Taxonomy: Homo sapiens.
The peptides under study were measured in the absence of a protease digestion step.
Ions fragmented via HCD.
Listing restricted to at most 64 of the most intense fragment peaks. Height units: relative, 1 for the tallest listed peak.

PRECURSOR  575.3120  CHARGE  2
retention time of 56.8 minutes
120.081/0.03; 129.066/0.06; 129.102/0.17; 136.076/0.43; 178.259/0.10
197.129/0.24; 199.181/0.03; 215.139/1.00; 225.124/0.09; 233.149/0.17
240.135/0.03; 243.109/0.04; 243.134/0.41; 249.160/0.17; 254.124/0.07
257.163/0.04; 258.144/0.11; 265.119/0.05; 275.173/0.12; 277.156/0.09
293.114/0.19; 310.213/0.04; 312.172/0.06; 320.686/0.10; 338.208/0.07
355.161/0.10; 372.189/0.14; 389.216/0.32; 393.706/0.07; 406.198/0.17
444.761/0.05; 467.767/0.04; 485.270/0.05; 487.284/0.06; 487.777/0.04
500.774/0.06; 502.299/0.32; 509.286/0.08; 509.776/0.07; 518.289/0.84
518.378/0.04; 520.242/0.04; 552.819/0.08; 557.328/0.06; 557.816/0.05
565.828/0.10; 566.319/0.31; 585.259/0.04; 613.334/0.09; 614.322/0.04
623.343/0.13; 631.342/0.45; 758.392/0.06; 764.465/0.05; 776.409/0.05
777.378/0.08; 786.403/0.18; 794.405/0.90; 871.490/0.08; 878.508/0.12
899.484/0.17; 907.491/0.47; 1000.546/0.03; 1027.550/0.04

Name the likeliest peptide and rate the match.
1. EIIYEINQK [99%]

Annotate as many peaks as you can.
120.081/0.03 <unassigned>; 129.066/0.06 <unassigned>; 129.102/0.17 <y1-H2O>; 136.076/0.43 <Imm-Y>; 178.259/0.10 <unassigned>
197.129/0.24 <unassigned>; 199.181/0.03 <unassigned>; 215.139/1.00 <a2>; 225.124/0.09 <b2-H2O>; 233.149/0.17 <unassigned>
240.135/0.03 <unassigned>; 243.109/0.04 <NQ internal>; 243.134/0.41 <b2>; 249.160/0.17 <IY-CO internal>; 254.124/0.07 <unassigned>
257.163/0.04 <y2-H2O>; 258.144/0.11 <y2-NH3>; 265.119/0.05 <YE-CO internal>; 275.173/0.12 <y2>; 277.156/0.09 <IY internal>
293.114/0.19 <YE internal>; 310.213/0.04 <unassigned>; 312.172/0.06 <unassigned>; 320.686/0.10 <unassigned>; 338.208/0.07 <b3-H2O>
355.161/0.10 <unassigned>; 372.189/0.14 <y3-NH3>; 389.216/0.32 <y3>; 393.706/0.07 <unassigned>; 406.198/0.17 <IYE internal>
444.761/0.05 <unassigned>; 467.767/0.04 <unassigned>; 485.270/0.05 <y4-NH3>; 487.284/0.06 <unassigned>; 487.777/0.04 <unassigned>
500.774/0.06 <unassigned>; 502.299/0.32 <y4>; 509.286/0.08 <unassigned>; 509.776/0.07 <unassigned>; 518.289/0.84 <unassigned>
518.378/0.04 <unassigned>; 520.242/0.04 <YEIN internal>; 552.819/0.08 <unassigned>; 557.328/0.06 <unassigned>; 557.816/0.05 <unassigned>
565.828/0.10 <unassigned>; 566.319/0.31 <unassigned>; 585.259/0.04 <unassigned>; 613.334/0.09 <y5-H2O>; 614.322/0.04 <unassigned>
623.343/0.13 <unassigned>; 631.342/0.45 <y5>; 758.392/0.06 <unassigned>; 764.465/0.05 <unassigned>; 776.409/0.05 <unassigned>
777.378/0.08 <y6-NH3>; 786.403/0.18 <unassigned>; 794.405/0.90 <y6>; 871.490/0.08 <unassigned>; 878.508/0.12 <unassigned>
899.484/0.17 <unassigned>; 907.491/0.47 <y7>; 1000.546/0.03 <unassigned>; 1027.550/0.04 <unassigned>

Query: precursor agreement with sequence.
Error in ppm: +1.5 (calculated m/z 575.3111).

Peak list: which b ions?
b2.